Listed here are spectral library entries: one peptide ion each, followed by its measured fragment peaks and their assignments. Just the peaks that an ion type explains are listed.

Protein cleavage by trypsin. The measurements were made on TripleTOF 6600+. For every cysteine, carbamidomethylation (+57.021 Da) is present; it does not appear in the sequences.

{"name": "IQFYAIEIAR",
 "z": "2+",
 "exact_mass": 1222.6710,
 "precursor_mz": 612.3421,
 "Mz": [120.083, 214.155, 225.121, 242.149, 359.245, 389.218, 488.287, 555.807, 601.362, 623.327, 672.407, 835.465, 982.537, 1092.579, 1110.606],
 "ab": [2, 5, 5, 40, 3, 21, 10, 3, 6, 3, 24, 38, 100, 9, 5],
 "ion": ["immonium F", "a2", "b2-NH3", "b2", "y3", "b3", "y4", "y9²⁺", "y5", "b5", "y6", "y7", "y8", "y9-H2O", "y9"]}
Chance of being right: 99%

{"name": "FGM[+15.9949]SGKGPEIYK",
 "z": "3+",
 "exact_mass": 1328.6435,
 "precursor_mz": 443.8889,
 "Mz": [120.081, 129.102, 136.074, 147.113, 205.098, 310.175, 422.554, 563.286, 591.792, 649.360, 706.370, 891.481, 907.397, 978.517, 1020.492],
 "ab": [69, 15, 12, 35, 23, 23, 23, 35, 100, 9, 54, 8, 8, 27, 8],
 "ion": ["immonium F", "y1-H2O", "immonium Y", "y1", "b2", "y2", "p-CH4SO³⁺", "y10²⁺", "y11²⁺", "y5", "y6", "y8", "b9", "y9", "b10"]}
Chance of being right: 99%